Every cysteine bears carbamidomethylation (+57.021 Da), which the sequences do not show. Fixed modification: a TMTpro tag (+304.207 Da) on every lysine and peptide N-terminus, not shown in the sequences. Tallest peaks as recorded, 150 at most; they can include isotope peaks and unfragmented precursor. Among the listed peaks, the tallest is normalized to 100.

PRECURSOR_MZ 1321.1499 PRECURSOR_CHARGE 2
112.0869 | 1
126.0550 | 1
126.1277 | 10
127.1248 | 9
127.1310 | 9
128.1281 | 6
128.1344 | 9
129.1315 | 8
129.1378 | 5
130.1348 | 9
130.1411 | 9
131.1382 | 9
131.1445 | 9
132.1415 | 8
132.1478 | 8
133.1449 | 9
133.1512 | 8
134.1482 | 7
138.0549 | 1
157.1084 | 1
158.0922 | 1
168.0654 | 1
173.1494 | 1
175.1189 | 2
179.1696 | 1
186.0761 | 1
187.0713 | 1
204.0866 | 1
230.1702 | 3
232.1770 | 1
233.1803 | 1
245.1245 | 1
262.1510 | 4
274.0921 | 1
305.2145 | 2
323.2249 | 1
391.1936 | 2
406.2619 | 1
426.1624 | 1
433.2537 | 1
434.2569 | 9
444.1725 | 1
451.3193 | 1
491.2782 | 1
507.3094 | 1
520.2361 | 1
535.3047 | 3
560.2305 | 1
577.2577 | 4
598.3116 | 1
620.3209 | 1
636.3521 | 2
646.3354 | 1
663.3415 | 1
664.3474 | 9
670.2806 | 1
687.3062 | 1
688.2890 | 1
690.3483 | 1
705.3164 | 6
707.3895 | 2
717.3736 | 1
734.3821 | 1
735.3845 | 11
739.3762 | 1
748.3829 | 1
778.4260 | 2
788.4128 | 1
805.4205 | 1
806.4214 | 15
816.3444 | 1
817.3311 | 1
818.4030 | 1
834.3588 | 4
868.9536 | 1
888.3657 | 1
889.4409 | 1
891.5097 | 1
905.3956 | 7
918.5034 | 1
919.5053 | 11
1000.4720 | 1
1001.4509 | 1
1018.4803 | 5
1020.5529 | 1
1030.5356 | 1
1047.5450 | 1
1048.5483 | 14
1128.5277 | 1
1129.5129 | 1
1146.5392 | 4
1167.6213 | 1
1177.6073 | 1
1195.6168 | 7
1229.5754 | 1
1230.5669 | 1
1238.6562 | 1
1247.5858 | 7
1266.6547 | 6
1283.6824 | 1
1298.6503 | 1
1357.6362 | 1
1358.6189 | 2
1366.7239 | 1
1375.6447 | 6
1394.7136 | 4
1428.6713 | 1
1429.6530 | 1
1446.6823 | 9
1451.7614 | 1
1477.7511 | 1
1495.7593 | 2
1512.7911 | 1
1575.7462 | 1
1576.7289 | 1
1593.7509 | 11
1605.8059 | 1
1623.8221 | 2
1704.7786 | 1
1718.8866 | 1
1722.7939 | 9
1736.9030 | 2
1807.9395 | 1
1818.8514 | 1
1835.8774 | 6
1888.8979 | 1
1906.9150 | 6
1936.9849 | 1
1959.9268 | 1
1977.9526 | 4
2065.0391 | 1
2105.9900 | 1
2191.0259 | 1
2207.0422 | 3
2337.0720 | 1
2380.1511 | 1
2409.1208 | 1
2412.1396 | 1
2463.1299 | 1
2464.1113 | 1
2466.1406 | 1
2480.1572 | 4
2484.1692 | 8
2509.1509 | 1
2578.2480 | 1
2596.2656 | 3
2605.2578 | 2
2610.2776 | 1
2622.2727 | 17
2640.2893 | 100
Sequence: ETEAALEFAQTQLAEQGEESR 0.99
Modifications: only the fixed ones
Calculated monoisotopic mass: 2640.2840 Da
Protein: BWK-1 (Gid8, A0A8I6AEK9)
Residues: 117-137
Taxon: Rattus norvegicus
Residues whose order the peaks leave open: none
Annotation:
y1 175.1189
y2 262.1510
y3 391.1936
y4 520.2361
y5 577.2577
y6 705.3164
y7 834.3588
y8 905.3956
y9 1018.4803
y10 1146.5392
y11 1247.5858
y12 1375.6447
y13 1446.6823
y14 1593.7509
y15 1722.7939
y16 1835.8774
y17 1906.9150
y18 1977.9526
b1 434.2569
b2 535.3047
b3 664.3474
b4 735.3845
b5 806.4214
b6 919.5053
b7 1048.5483
b8 1195.6168
b9 1266.6547
b10 1394.7136
b11 1495.7593
b12 1623.8221
b13 1736.9030
b14 1807.9395
b15 1936.9849
b16 2065.0391
b19 2380.1511
y1-H2O 157.1084
y1-NH3 158.0922
y2-NH3 245.1245
y5-NH3 560.2305
y6-H2O 687.3062
y6-NH3 688.2890
y7-H2O 816.3444
y7-NH3 817.3311
y8-NH3 888.3657
y9-H2O 1000.4720
y9-NH3 1001.4509
y10-H2O 1128.5277
y10-NH3 1129.5129
y11-H2O 1229.5754
y12-H2O 1357.6362
y12-NH3 1358.6189
y13-H2O 1428.6713
y13-NH3 1429.6530
y14-H2O 1575.7462
y14-NH3 1576.7289
y15-H2O 1704.7786
y16-NH3 1818.8514
y17-H2O 1888.8979
y18-H2O 1959.9268
y20-NH3 2191.0259
b3-H2O 646.3354
b4-H2O 717.3736
b5-H2O 788.4128
b7-H2O 1030.5356
b8-H2O 1177.6073
b11-H2O 1477.7511
b12-H2O 1605.8059
b13-H2O 1718.8866
a1 406.2619
a2 507.3094
a3 636.3521
a4 707.3895
a5 778.4260
a6 891.5097
a7 1020.5529
a8 1167.6213
a9 1238.6562
a10 1366.7239
internal-GE 187.0713
internal-EQGE 444.1725
Imm-R-NH3 112.0869
tag ion 305.2145
reporter ion 126.1277
reporter ion 127.1248
reporter ion 127.1310
reporter ion 128.1281
reporter ion 128.1344
reporter ion 129.1315
reporter ion 129.1378
reporter ion 130.1348
reporter ion 130.1411
reporter ion 131.1382
reporter ion 131.1445
reporter ion 132.1415
reporter ion 132.1478
reporter ion 133.1449
reporter ion 133.1512
reporter ion 134.1482

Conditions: The sample under study is from Rattus norvegicus. The sample: material: hippocampus; time: young adult (8 weeks old at start); tmt mix: ethanol gavage and water gavage rats; fraction: 9. Proteolysis was carried out with trypsin. The experiment used Q Exactive HF as its mass spectrometer.